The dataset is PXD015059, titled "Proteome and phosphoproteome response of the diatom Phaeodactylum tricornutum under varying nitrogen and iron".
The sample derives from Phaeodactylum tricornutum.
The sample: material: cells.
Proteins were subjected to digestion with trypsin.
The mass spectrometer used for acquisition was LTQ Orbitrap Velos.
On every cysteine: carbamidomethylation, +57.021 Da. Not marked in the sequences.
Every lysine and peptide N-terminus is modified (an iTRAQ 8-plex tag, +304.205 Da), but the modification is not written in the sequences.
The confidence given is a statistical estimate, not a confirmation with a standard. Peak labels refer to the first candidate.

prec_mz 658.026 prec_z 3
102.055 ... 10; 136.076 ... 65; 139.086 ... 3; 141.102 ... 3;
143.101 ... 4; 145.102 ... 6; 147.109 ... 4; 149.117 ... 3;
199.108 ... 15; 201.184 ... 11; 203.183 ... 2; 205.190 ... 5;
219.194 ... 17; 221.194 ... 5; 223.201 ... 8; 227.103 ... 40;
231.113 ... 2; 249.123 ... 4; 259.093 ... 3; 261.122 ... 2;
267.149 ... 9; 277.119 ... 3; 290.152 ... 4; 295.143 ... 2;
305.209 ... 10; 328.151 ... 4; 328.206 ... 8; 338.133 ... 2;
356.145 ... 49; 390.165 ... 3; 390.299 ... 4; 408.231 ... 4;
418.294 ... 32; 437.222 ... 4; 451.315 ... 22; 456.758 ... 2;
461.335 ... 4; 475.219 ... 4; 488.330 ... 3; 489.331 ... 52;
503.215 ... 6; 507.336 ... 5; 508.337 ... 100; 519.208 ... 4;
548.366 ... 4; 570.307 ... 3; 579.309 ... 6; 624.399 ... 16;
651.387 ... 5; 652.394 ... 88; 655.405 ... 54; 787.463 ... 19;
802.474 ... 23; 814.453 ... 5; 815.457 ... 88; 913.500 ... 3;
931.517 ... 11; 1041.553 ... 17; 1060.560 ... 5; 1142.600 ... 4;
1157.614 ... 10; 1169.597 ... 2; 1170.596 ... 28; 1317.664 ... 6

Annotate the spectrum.
- y1+ +K, 451.315
- y2+ +G, 508.337
- y3+ +F, 655.405
- y3++, 328.206
- y4+ +F, 802.474
- y5+ +E, 931.517
- y6+ +E, 1060.560
- y7+ +P, 1157.614
- y7++, 579.309
- b1+ +L, 418.294
- b2+ +A, 489.331
- b3+ +Y, 652.394
- b4+ +Y, 815.457
- b6+ +PE, 1041.553
- b7+ +E, 1170.596
- b8+ +F, 1317.664
- y5-H2O+, 913.500
- y7-H2O++, 570.307
- a1+, 390.299
- a2+, 461.335
- a3+, 624.399
- a4+, 787.463
- a7+, 1142.600
- int(PE-CO), 199.108
- int(PE), 227.103
- int(EF-CO), 249.123
- int(EE), 259.093
- int(YP), 261.122
- int(FF-CO), 267.149
- int(EF), 277.119
- int(FF), 295.143
- int(PEE-H2O), 338.133
- int(PEE), 356.145
- int(YPE), 390.165
- int(PEEF), 503.215
- int(YPEE), 519.208
- imm E, 102.055
- imm Y, 136.076
- tag ion, 305.209

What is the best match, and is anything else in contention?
{"LAYYPEEFFGK": "confident"}